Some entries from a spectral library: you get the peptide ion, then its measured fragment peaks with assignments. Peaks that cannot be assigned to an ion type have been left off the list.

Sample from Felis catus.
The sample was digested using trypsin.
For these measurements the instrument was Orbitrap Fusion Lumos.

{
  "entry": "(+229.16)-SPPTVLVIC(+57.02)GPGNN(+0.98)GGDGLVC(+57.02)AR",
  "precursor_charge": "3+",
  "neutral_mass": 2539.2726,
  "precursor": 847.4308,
  "peak_mz": [133.043, 155.081, 175.118, 230.169, 246.155, 269.124, 317.201, 384.151, 389.159, 395.228, 406.186, 505.254, 508.311, 594.343, 607.380, 612.354, 635.780, 644.289, 644.790, 672.799, 675.359, 683.427, 711.422, 790.383, 796.510, 824.506, 895.579, 904.427, 923.573, 1001.446, 1019.455, 1036.658, 1133.495, 1190.515, 1196.689, 1287.570, 1327.573, 1344.589, 1504.615],
  "I": [0.05, 0.07, 0.09, 0.20, 0.04, 0.07, 0.09, 0.06, 0.06, 0.07, 0.19, 0.11, 0.07, 0.17, 0.08, 0.20, 0.05, 0.07, 0.09, 0.05, 0.48, 0.12, 1.00, 0.04, 0.07, 0.76, 0.05, 0.61, 0.46, 0.04, 0.29, 0.15, 0.07, 0.08, 0.07, 0.12, 0.04, 0.15, 0.10],
  "annotation": ["immonium C(cam)", "GP internal", "y1", "cleaved tag", "y2", "PGN internal", "b1", "PGNN(+0.98) internal", "y3-NH3", "PPTV internal", "y3", "y4", "PPTVL internal", "b4-H2O", "PPTVLV internal", "b4", "y13-NH3²⁺", "y13²⁺", "y13²⁺ iso1", "y14²⁺", "y6", "a5", "b5", "y7", "a6", "b6", "a7", "y9", "b7", "y10-H2O", "y10", "b8", "y11", "y12", "b9", "y13", "y14-NH3", "y14", "y15"]
}
Confidence in the match: secure, 99%

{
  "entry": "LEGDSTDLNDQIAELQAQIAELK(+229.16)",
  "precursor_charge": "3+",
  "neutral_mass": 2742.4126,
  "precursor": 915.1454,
  "peak_mz": [101.070, 102.055, 173.092, 183.076, 185.128, 200.102, 201.086, 214.154, 215.138, 225.123, 230.169, 242.149, 243.133, 244.092, 296.160, 313.186, 314.170, 328.161, 358.135, 376.275, 415.181, 441.245, 442.228, 471.219, 489.359, 600.391, 618.401, 689.438, 700.277, 718.287, 802.522, 831.371, 930.579, 1001.616, 1042.434, 1060.441, 1129.674, 1170.484, 1171.482, 1188.497, 1301.577],
  "I": [0.07, 0.04, 0.03, 0.04, 0.04, 0.12, 0.13, 0.05, 0.07, 0.05, 0.17, 0.16, 0.10, 0.05, 0.04, 0.10, 0.08, 0.07, 0.06, 0.59, 0.04, 0.04, 0.06, 0.04, 0.45, 0.06, 0.42, 1.00, 0.05, 0.09, 0.35, 0.07, 0.20, 0.22, 0.03, 0.05, 0.07, 0.04, 0.06, 0.15, 0.06],
  "annotation": ["immonium Q", "immonium E", "AE-CO internal", "AE-H2O internal", "IA internal", "QA internal", "AE internal", "QI-CO internal", "a2", "b2-H2O", "cleaved tag", "QI internal", "b2", "DQ internal", "IAE-H2O internal", "QIA internal", "IAE internal", "QAQ internal", "NDQ internal", "y1", "b4", "LQAQ internal", "QIAE internal", "LNDQ internal", "y2", "y3-H2O", "y3", "y4", "b7-H2O", "b7", "y5", "b8", "y6", "y7", "b10-H2O", "b10", "y8", "b11-H2O", "b11-NH3", "b11", "b12"]
}
Confidence in the match: secure, 99%

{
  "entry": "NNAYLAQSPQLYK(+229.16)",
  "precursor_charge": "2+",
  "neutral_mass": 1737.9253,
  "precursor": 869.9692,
  "peak_mz": [136.075, 212.066, 226.118, 229.092, 230.170, 283.104, 300.130, 349.149, 376.275, 446.165, 463.193, 539.338, 652.422, 720.410, 780.481, 877.532, 964.562, 1075.591, 1092.620, 1163.659, 1276.743],
  "I": [0.11, 0.07, 0.07, 0.51, 0.23, 0.09, 0.74, 0.06, 0.35, 0.07, 0.14, 0.31, 0.25, 0.06, 0.06, 1.00, 0.52, 0.16, 0.25, 0.36, 0.18],
  "annotation": ["immonium Y", "b2-NH3", "PQ internal", "b2", "cleaved tag", "b3-NH3", "b3", "NAY internal", "y1", "b4-NH3", "b4", "y2", "y3", "y10²⁺", "y4", "y5", "y6", "y7-NH3", "y7", "y8", "y9"]
}
Confidence in the match: secure, 99%

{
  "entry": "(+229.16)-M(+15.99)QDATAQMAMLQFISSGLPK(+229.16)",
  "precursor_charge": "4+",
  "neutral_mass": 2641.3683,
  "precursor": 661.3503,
  "peak_mz": [101.070, 104.052, 120.080, 200.102, 203.084, 230.169, 237.167, 242.149, 331.142, 376.275, 473.327, 586.411, 620.289, 643.433, 691.326, 730.463, 774.358, 792.373, 817.496, 835.416, 863.409, 927.473, 930.579, 991.469, 1193.542, 1324.592],
  "I": [0.05, 0.05, 0.14, 0.04, 0.03, 0.13, 0.15, 0.05, 0.03, 0.24, 1.00, 0.05, 0.06, 0.05, 0.13, 0.06, 0.06, 0.13, 0.16, 0.06, 0.09, 0.04, 0.03, 0.12, 0.05, 0.03],
  "annotation": ["immonium Q", "immonium M", "immonium F", "AQ internal", "MA internal", "cleaved tag", "y2²⁺", "LQ internal", "AQM internal", "y1", "y2", "y3", "b3", "y4", "b4", "y5", "b5-H2O", "b5", "y6", "a6", "b6", "b7-CH4SO", "y7", "b7", "b9", "b10"]
}
Confidence in the match: secure, 99%